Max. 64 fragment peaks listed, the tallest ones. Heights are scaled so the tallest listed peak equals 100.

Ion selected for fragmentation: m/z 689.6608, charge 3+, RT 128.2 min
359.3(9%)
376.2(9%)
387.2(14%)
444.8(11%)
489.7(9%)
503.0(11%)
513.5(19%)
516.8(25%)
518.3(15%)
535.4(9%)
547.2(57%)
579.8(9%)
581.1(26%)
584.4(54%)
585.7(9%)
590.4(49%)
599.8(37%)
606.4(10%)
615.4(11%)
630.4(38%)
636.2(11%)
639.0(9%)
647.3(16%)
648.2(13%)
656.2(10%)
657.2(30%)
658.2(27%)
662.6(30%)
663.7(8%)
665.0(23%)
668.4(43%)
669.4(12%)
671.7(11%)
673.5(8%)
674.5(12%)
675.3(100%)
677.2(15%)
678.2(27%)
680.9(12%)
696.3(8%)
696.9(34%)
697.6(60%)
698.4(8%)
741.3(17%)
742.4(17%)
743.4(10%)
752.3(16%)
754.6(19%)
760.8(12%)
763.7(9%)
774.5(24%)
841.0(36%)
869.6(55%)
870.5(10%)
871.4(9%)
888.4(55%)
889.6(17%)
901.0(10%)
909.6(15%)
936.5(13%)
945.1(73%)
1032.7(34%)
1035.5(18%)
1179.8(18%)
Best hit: (tmt)-GLLALGDYM(ox)NVQC(cam)HAC(cam) (prob. 99%)
Formula: C84[13C]4H140N23[15N]O27S3
Calculated mass: 2065.9586 Da
Precursor mass error: +0.9 ppm
Bond coverage: 13 of 15
From protein: Eukaryotic initiation factor 4A-III (EIF4A3, P38919)
Residues: 125-140
Neutral mass: 2065.961 Da
Termini: one end was not made by the enzyme
Residues the ladder does not order: G1-L3
Fragment matches:
359.3(9%) = n/a
376.2(9%) = n/a
387.2(14%) = y(3)
444.8(11%) = y(7)++
489.7(9%) = n/a
503.0(11%) = n/a
513.5(19%) = b(3)
516.8(25%) = b(8)++
518.3(15%) = y(8)++
535.4(9%) = n/a
547.2(57%) = y(4)
579.8(9%) = n/a
581.1(26%) = n/a
584.4(54%) = b(4)
585.7(9%) = n/a
590.4(49%) = b(9)++
599.8(37%) = y(9)++
606.4(10%) = n/a
615.4(11%) = n/a
630.4(38%) = n/a
636.2(11%) = n/a
639.0(9%) = n/a
647.3(16%) = n/a
648.2(13%) = n/a
656.2(10%) = n/a
657.2(30%) = y(10)++
658.2(27%) = n/a
662.6(30%) = n/a
663.7(8%) = n/a
665.0(23%) = n/a
668.4(43%) = n/a
669.4(12%) = n/a
671.7(11%) = n/a
673.5(8%) = n/a
674.5(12%) = n/a
675.3(100%) = y(5)
677.2(15%) = n/a
678.2(27%) = n/a
680.9(12%) = n/a
696.3(8%) = n/a
696.9(34%) = b(11)++
697.6(60%) = b(5)
698.4(8%) = b(5) isotope
741.3(17%) = n/a
742.4(17%) = y(12)++
743.4(10%) = n/a
752.3(16%) = n/a
754.6(19%) = b(6)
760.8(12%) = n/a
763.7(9%) = n/a
774.5(24%) = y(6)
841.0(36%) = b(13)++
869.6(55%) = b(7)
870.5(10%) = b(7) isotope
871.4(9%) = n/a
888.4(55%) = y(7)
889.6(17%) = n/a
901.0(10%) = n/a
909.6(15%) = b(14)++
936.5(13%) = n/a
945.1(73%) = b(15)++
1032.7(34%) = b(8)
1035.5(18%) = y(8)
1179.8(18%) = b(9)

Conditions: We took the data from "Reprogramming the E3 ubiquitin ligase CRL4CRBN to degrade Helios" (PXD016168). The sample was prepared from Homo sapiens. Sample details: run type: fraction series; strain: Jurkat; material: cells; health: T-cell acute lymphoblastic leukemia cell line; time: 4 hours; tmt channels: vehicle (DMSO) x3, ALV1 1 µM, ALV2 1 µM; fraction: 18. The digest was prepared with trypsin. Instrument used: Orbitrap Fusion Lumos. Fragmentation used: CID. Expect fragment mass errors of up to 0.5 m/z.